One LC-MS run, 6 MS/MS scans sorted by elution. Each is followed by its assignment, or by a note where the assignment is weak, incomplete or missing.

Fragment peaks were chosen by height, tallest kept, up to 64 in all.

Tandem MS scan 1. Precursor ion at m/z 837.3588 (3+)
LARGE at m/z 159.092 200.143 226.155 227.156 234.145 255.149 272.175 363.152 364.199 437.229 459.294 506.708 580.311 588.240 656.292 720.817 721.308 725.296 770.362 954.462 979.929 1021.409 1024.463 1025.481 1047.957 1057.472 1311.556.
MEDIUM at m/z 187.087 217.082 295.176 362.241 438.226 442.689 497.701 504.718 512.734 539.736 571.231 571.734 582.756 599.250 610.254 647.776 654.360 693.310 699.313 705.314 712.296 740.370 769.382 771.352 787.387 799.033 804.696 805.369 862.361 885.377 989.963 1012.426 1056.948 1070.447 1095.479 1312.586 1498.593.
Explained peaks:
| m/z | ion |
|---|---|
| 234.15 | y2 |
| 362.24 | y3 |
| 459.29 | y4 |
| 885.38 | y8 |
| 1070.45 | y10 |
| 437.23 | b3 |
| 1024.46 | b9 |
| 512.73 | b9++ |
| 1095.48 | b10 |
| 1311.56 | b12 |
| 656.29 | b12++ |
| 720.82 | b13++ |
| 787.39 | y8-H3PO4 |
| 1056.95 | y21-H3PO4++ |
| 539.74 | b10-NH3++ |
| 582.76 | b11-H2O++ |
| 647.78 | b12-NH3++ |
| 712.30 | b13-NH3++ |
| 862.36 | b16-NH3++ |
| 272.18 | a2 |
| 804.70 | precursor-H3PO4+++ |
| 217.08 | internal SE |
| 226.16 | internal PK |
| 159.09 | imm. W |
Possible identities:
1) WLHSGRGDDASEEGQN(+0.98)GS(+79.97)SPKSK (confidence 90%)
Cleavages seen: 9 of 22
From protein: Alpha-adducin (Add1, Q9QYC0)
Precursor neutral mass: 2509.055 Da
Residues whose order the peaks leave open: W1-H3, S4-D9, S11-E12, G14-Q15, N16-S19, S22-K23

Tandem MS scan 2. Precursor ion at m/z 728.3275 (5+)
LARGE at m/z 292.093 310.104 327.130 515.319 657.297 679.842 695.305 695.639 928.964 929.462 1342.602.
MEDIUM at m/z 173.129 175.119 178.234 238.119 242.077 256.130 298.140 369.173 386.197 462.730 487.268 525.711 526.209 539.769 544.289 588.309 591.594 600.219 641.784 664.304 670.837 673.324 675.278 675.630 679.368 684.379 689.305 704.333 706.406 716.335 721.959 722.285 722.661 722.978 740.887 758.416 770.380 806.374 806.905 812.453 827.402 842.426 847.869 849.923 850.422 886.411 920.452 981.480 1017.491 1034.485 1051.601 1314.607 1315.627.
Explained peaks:
| m/z | ion |
|---|---|
| 175.12 | y1 |
| 673.32 | y7 |
| 770.38 | y8 |
| 827.40 | y9 |
| 462.73 | y10++ |
| 981.48 | y11 |
| 539.77 | y12++ |
| 675.28 | b11++ |
Possible identities:
1) RDSDMAS(+79.97)HIQQPGGHGNPGPAPSPSPGPGPGPGASER with an M+1 precursor (confidence 35%)
2) RDS(+79.97)DMASHIQQPGGHGNPGPAPSPSPGPGPGPGASER with an M+1 precursor (confidence 20%)
The doubt is over which residue is modified.
Precursor neutral mass: 3636.601 Da (M+1 peak)

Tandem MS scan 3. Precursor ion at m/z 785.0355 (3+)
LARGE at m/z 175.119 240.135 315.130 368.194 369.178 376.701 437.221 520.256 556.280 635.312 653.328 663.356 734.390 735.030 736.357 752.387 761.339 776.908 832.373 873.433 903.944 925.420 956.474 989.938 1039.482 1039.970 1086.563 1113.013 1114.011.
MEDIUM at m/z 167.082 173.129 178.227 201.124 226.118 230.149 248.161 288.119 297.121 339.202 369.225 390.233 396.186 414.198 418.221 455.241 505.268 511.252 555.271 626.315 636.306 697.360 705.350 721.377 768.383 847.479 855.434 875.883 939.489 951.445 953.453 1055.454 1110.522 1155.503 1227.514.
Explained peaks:
| m/z | ion |
|---|---|
| 175.12 | y1 |
| 953.45 | y7 |
| 875.88 | y14++ |
| 925.42 | y15++ |
| 989.94 | y16++ |
| 1039.48 | y17++ |
| 1113.01 | y18++ |
| 734.39 | b6 |
Possible identities:
1) KFVEVMSEYN(+0.98)ATQSDYRER (confidence 55%)
2) KFVEVMSEYNATQ(+0.98)SDYRER (confidence 5%)
The doubt is over which residue is modified.
Precursor neutral mass: 2352.085 Da

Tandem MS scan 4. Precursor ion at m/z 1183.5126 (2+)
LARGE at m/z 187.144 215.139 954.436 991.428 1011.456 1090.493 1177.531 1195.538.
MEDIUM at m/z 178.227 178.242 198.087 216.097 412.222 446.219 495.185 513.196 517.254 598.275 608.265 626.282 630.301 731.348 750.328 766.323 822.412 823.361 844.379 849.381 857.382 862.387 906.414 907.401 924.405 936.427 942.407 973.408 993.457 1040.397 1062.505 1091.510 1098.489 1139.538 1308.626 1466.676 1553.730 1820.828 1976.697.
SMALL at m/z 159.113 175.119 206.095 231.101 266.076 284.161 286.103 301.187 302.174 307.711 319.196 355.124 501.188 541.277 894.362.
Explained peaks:
| m/z | ion |
|---|---|
| 857.38 | y8 |
| 954.44 | y9 |
| 1011.46 | y10 |
| 1098.49 | y11 |
| 1195.54 | y12 |
| 598.28 | y12++ |
| 1308.63 | y13 |
| 1553.73 | y16 |
| 215.14 | b2 |
| 302.17 | b3 |
| 936.43 | y9-H2O |
| 1177.53 | y12-H2O |
| 284.16 | b3-H2O |
| 412.22 | b4-H2O |
| 1040.40 | b10-H2O |
| 942.41 | b19-H2O++ |
| 187.14 | a2 |
| 198.09 | internal SQ-H2O |
| 216.10 | internal SQ |
Possible identities:
1) TLSQSS(+79.97)ESGTLPSGPPGHTMEVS (confidence 65%)
2) TLSQS(+79.97)SESGTLPSGPPGHTMEVS (confidence 20%)
3) TLS(+79.97)QSSESGTLPSGPPGHTMEVS (confidence 10%)
4) TLSQSSES(+79.97)GTLPSGPPGHTMEVS (confidence 5%)
The doubt is over which residue is modified.
From protein: Protein NDRG2 (Ndrg2, Q9QYG0)
Precursor neutral mass: 2365.011 Da

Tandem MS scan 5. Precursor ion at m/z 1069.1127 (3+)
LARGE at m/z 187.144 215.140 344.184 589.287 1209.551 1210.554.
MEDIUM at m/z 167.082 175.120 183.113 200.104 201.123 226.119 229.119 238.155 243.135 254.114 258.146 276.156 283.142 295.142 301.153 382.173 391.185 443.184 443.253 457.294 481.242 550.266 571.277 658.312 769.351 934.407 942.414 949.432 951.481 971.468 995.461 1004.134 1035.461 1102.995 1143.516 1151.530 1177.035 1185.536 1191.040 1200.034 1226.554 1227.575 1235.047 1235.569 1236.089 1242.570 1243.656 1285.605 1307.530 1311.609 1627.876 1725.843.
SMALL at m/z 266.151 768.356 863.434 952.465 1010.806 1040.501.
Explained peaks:
| m/z | ion |
|---|---|
| 276.16 | y2 |
| 391.19 | y3 |
| 589.29 | y5 |
| 1307.53 | y10 |
| 215.14 | b2 |
| 344.18 | b3 |
| 443.25 | b4 |
| 258.15 | y2-H2O |
| 571.28 | y5-H2O |
| 658.31 | y6-H3PO4 |
| 949.43 | y8-H3PO4 |
| 1209.55 | y10-H3PO4 |
| 1200.03 | y22-H3PO4++ |
| 187.14 | a2 |
| 183.11 | internal VT-H2O |
| 201.12 | internal VT |
| 229.12 | internal EV |
| 243.14 | internal LE |
| 1210.55 | y10-H3PO4 iso1 |
Possible identities:
1) TLEVVS(+79.97)PSQSVTGSAGHT(+79.97)PYYQS(+79.97)PTDEK (confidence 45%)
2) TLEVVS(+79.97)PSQSVTGS(+79.97)AGHTPYYQS(+79.97)PTDEK (confidence 10%)
3) TLEVVS(+79.97)PS(+79.97)QSVTGSAGHTPYYQS(+79.97)PTDEK (confidence 10%)
4) TLEVVS(+79.97)PSQS(+79.97)VTGSAGHTPYYQS(+79.97)PTDEK (confidence 10%)
The doubt is over which residue is modified.
Precursor neutral mass: 3204.316 Da

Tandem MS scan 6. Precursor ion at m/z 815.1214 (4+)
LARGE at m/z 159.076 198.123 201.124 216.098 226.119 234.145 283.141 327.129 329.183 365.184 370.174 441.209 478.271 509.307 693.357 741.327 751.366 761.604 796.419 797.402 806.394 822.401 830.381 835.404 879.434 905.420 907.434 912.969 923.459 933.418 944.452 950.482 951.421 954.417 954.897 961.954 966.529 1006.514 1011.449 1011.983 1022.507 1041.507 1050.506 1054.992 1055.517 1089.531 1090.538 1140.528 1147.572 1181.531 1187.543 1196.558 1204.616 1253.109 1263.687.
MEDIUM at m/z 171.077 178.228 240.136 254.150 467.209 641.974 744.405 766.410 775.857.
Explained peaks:
| m/z | ion |
|---|---|
| 234.15 | y2 |
| 365.18 | y3 |
| 478.27 | y4 |
| 693.36 | y6 |
| 822.40 | y7 |
| 923.46 | y8 |
| 159.08 | b2 |
| 216.10 | b3 |
| 441.21 | b5 |
| 1089.53 | y10-H3PO4 |
| 954.90 | y16-NH3++ |
| 1011.45 | y17-NH3++ |
| 1196.56 | y21-NH3++ |
| 751.37 | b8-H3PO4 |
| 226.12 | internal AGP |
| 283.14 | internal GPQ |
| 329.18 | internal AEK |
| 1090.54 | y10-H3PO4 iso1 |
Possible identities:
1) SAGPQS(+79.97)QLLASVIAEKSRS(+79.97)PS(+79.97)TESQLMSK (confidence 15%)
2) SAGPQSQLLASVIAEKS(+79.97)RS(+79.97)PS(+79.97)TESQLMSK (confidence 15%)
3) SAGPQSQLLAS(+79.97)VIAEKSRS(+79.97)PS(+79.97)TESQLMSK (confidence 10%)
4) SAGPQS(+79.97)QLLAS(+79.97)VIAEKSRS(+79.97)PSTESQLMSK (confidence 10%)
The doubt is over which residue is modified.
Precursor neutral mass: 3256.456 Da

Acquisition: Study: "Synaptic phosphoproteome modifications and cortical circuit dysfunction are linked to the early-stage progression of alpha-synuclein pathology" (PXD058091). Sample from Mus musculus. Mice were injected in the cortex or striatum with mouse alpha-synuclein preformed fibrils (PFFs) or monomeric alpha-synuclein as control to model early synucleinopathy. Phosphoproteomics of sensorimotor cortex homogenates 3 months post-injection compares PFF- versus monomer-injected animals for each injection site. Recorded for this sample: strain: C57; material: sensorimotor cortex homogenate; treatment: monomeric alpha-synuclein (control); time: 3 months post-injection; extract: phosphopeptide enrichment (PolyMAC). Enzyme: trypsin. The measurements used Orbitrap Fusion Lumos as the mass spectrometer and HCD for fragmentation.